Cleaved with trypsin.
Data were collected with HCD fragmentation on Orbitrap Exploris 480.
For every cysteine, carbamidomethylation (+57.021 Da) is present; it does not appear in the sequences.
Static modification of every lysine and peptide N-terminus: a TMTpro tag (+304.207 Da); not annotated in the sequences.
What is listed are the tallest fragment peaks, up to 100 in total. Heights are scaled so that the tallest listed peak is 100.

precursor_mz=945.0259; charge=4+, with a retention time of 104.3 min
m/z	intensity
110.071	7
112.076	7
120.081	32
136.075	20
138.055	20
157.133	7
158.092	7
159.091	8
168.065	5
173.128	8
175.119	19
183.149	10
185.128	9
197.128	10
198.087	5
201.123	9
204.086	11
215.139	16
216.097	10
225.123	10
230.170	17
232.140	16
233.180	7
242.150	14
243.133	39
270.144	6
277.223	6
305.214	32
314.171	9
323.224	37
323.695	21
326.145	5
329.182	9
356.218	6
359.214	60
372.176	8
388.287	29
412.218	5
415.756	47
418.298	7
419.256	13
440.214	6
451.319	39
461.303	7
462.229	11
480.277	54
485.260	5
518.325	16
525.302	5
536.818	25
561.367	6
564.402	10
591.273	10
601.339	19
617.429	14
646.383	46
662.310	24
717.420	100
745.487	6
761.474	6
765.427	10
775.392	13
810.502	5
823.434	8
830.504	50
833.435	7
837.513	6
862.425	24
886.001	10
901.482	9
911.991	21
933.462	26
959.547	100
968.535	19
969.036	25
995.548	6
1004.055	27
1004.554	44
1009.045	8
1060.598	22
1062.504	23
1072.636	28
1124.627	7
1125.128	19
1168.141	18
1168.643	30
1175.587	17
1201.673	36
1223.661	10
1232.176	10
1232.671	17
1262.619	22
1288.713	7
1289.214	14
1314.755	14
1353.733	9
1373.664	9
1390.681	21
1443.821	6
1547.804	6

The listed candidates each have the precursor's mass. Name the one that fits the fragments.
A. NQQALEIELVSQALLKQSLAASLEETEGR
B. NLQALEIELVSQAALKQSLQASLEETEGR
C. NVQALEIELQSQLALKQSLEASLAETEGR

It is C, NVQALEIELQSQLALKQSLEASLAETEGR. Matches (b and y ions) = 14 for A, 5 for B and 29 for C.

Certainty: 0.99
Fragment matches:
157.133  internal AL-CO
158.092  y(1)-NH3
173.128  internal SL-CO
175.119  y(1)
185.128  internal AL
198.087  internal QS-H2O
201.123  internal SL
215.139  internal LE-CO
216.097  internal QS
225.123  internal LE-H2O
232.140  y(2)
242.150  internal LQ
243.133  internal LE
305.214  cleaved tag
314.171  internal ALE
329.182  internal LQS
356.218  internal LEI
372.176  internal EIE
419.256  b(1)
462.229  y(4)
485.260  internal LEIE
518.325  b(2)
561.367  internal KQ
591.273  y(5)
617.429  internal ALK
646.383  b(3)
662.310  y(6)
717.420  b(4)
745.487  internal ALKQ
775.392  y(7)
830.504  b(5)
862.425  y(8)
911.991  y(14)++
933.462  y(9)
959.547  b(6)
968.535  y(15)++
969.036  y(15)++ 13C
995.548  y(16)-NH3++
1004.055  y(16)++
1004.554  y(16)++ 13C
1060.598  y(17)++
1062.504  y(10)
1072.636  b(7)
1124.627  y(18)++
1125.128  y(18)++ 13C
1168.141  y(19)++
1168.643  y(19)++ 13C
1175.587  y(11)
1201.673  b(8)
1223.661  y(20)-NH3++
1232.176  y(20)++
1232.671  y(20)++ 13C
1262.619  y(12)
1288.713  y(21)++
1289.214  y(21)++ 13C
1314.755  b(9)
1373.664  y(13)-NH3
1390.681  y(13)